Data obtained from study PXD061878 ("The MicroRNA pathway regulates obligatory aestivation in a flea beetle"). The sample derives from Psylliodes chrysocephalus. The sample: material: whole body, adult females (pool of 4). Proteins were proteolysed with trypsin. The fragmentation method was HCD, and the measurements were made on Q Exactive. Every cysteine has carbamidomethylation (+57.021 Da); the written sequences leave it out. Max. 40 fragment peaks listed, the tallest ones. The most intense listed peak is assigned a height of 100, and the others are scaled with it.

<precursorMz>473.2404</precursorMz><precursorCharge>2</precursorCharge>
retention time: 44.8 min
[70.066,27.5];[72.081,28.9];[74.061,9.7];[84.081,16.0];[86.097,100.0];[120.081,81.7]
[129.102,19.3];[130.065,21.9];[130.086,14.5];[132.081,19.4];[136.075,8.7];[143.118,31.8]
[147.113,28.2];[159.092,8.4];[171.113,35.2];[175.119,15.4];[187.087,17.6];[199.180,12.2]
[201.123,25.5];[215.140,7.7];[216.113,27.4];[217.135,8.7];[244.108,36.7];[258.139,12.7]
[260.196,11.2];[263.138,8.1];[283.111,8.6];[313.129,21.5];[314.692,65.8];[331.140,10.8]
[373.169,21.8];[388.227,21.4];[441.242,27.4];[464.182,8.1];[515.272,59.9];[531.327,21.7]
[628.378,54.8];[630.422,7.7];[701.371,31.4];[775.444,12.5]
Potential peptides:
#1 M[Oxidation]YDLFIK - 0.90
Mods: oxidation on M1
Molecular formula: C45H68N8O12S
Mass error: -1.6 ppm
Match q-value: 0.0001
Source protein: Succinate--CoA ligase [ADP-forming] subunit beta, mitochondrial (PSYICH_LOCUS8601, A0A9P0CZ46)
Residues: 226-232
Measured neutral mass: 944.466 Da
Residues the ladder does not order: M1-F5
Ions assigned:
m/z 84.081: immonium K-NH3
m/z 86.097: immonium L/I
m/z 120.081: immonium F
m/z 129.102: y(1)-H2O
m/z 130.086: y(1)-NH3
m/z 136.075: immonium Y
m/z 147.113: y(1)
m/z 260.196: y(2)
m/z 283.111: a(2)
m/z 441.242: prec-CH4SO++